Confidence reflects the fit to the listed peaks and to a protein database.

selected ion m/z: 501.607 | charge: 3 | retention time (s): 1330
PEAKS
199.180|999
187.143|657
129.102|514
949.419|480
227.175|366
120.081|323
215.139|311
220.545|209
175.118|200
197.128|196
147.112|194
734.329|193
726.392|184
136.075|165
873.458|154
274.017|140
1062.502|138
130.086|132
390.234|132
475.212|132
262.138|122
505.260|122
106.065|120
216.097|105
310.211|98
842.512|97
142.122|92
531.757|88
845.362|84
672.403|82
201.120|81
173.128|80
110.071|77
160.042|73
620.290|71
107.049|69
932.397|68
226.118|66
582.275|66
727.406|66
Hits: {"LLLTLSQNDDKDK": "firm, 99%"}
Bonds covered: 10 of 12; Protein match: Rhoptry protein (PF3D7_1229300, Q8I5C6); Residues: 215-227; Organism: Plasmodium falciparum; Observed mass: 1501.799 Da; Order not shown by the fragments: S6-Q7
Peak annotations: 129.102 y1-H2O+, 130.086 y1-NH3+, 147.112 y1+, 187.143 int(LT-CO), 197.128 int(LT-H2O), 199.180 a2+, 215.139 int(LT), 216.097 int(SQ), 227.175 b2+, 262.138 y2+, 390.234 y3+, 475.212 y8++, 505.260 y4+, 531.757 y9++, 582.275 y10++, 620.290 y5+, 734.329 y6+, 845.362 y7-NH3+, 932.397 y8-NH3+, 949.419 y8+, 1062.502 y9+

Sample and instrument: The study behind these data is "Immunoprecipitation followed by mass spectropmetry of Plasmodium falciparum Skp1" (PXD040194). Sample: Plasmodium falciparum 3D7. The protein sample was treated with trypsin for digestion. MS instrument: Q Exactive HF | fragmentation: HCD.